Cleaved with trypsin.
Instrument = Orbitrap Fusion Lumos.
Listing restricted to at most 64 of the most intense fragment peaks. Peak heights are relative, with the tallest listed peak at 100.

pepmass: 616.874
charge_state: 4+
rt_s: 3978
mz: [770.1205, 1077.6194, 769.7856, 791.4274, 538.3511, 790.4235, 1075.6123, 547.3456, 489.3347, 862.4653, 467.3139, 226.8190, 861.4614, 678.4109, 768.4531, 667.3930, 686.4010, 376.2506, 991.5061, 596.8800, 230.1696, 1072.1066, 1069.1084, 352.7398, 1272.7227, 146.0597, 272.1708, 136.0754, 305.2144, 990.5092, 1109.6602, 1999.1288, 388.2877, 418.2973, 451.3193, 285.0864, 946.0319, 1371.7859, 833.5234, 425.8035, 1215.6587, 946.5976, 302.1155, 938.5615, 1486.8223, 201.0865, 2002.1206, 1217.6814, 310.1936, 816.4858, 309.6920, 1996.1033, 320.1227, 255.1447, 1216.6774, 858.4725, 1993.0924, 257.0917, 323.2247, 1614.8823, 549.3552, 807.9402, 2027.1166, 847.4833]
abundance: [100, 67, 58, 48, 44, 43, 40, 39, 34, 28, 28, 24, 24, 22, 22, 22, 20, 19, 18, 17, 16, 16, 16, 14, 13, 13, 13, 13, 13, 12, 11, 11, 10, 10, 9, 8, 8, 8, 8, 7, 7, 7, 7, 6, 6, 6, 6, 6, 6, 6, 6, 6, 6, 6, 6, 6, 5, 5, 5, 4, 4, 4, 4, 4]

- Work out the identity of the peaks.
  272.17 = y2 | 352.74 = y3++ | 946.60 = y5 | 1109.66 = y6 | 1272.72 = y7 | 1371.79 = y8 | 686.40 = y8++ | 1486.82 = y9 | 1614.88 = y10 | 807.94 = y10++ | 418.30 = b1 | 425.80 = b2++ | 547.35 = b4++ | 596.88 = b5++ | 678.41 = b6++ | 816.49 = b8++ | 255.14 = y2-NH3 | 136.08 = Y immonium | 305.21 = cleaved tag

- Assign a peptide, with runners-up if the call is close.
  (tmtpro)-LK(tmtpro)QDVYYLEK(tmtpro)PR (99%)